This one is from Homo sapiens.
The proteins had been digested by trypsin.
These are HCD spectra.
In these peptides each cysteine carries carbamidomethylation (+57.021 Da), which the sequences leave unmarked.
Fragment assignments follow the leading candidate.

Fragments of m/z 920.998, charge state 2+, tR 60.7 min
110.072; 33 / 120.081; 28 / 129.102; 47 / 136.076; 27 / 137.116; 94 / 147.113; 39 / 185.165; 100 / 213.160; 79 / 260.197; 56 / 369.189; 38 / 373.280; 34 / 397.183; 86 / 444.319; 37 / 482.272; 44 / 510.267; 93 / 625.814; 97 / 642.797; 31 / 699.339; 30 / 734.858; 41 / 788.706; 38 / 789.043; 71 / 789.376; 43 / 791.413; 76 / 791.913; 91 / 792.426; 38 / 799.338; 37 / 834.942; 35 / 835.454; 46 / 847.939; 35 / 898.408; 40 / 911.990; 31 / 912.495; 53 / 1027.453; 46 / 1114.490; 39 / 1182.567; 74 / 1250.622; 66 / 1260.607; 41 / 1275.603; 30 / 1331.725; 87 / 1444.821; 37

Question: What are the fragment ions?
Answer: 147.113 (y1) | 260.197 (y2) | 373.280 (y3) | 444.319 (y4) | 1331.725 (y11) | 1444.821 (y12) | 834.942 (y14(2+)) | 397.183 (b4) | 510.267 (b5) | 799.338 (b7) | 898.408 (b8) | 1027.453 (b9) | 642.797 (b11(2+)) | 699.339 (b12(2+)) | 734.858 (b13(2+)) | 847.939 (b15(2+)) | 129.102 (y1-H2O) | 369.189 (a4) | 482.272 (a5) | 911.990 (precursor-H2O(2+)) | 912.495 (precursor-NH3(2+)) | 110.072 (H immonium)

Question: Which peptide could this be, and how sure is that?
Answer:
1) ATSHICEVEKEIALLK	0.99

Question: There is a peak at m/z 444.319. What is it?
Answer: Ion y4 is the peak at m/z 444.319: the last 4 residues (ALLK), charge 1+.